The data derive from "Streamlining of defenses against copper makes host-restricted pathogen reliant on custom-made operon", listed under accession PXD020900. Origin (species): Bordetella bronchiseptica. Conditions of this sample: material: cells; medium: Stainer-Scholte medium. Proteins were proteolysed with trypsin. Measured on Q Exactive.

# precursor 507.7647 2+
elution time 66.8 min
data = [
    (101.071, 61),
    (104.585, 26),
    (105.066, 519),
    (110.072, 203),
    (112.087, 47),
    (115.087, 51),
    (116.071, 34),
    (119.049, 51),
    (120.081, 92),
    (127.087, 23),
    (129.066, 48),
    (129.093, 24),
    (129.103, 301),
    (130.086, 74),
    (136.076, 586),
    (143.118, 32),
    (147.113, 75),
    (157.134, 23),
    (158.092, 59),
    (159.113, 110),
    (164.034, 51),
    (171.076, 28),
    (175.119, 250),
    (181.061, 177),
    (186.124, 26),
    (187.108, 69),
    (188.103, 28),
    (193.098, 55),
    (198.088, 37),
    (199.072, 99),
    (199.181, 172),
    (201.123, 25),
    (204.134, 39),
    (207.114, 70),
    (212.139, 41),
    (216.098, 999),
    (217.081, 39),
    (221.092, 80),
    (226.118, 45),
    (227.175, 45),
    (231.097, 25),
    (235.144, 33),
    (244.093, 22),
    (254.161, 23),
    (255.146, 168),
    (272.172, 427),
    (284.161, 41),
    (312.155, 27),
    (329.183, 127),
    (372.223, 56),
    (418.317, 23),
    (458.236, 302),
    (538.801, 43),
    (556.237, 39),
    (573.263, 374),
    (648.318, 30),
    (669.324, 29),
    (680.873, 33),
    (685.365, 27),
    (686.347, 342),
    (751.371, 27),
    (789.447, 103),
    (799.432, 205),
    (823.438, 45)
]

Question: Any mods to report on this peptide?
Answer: Yes, modified as follows: deamidation on N5.

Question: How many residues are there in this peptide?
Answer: Number of residues: 9.

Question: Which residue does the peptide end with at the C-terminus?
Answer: R, that is, arginine.

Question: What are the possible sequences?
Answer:
1. SQILN(+0.98)GEPR: near certain, 99%

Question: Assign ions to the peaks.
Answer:
| m/z | ion |
|---|---|
| 101.071 | immonium Q |
| 112.087 | immonium R-NH3 |
| 158.092 | y1-NH3 |
| 175.119 | y1 |
| 188.103 | a2 |
| 198.088 | b2-H2O |
| 199.072 | b2-NH3 |
| 199.181 | internal-IL-CO |
| 216.098 | b2 |
| 227.175 | internal-IL |
| 254.161 | y2-H2O |
| 255.146 | y2-NH3 |
| 272.172 | y2 |
| 312.155 | b3-NH3 |
| 329.183 | b3 |
| 458.236 | y4 |
| 556.237 | y5-NH3 |
| 573.263 | y5 |
| 669.324 | y6-NH3 |
| 686.347 | y6 |
| 799.432 | y7 |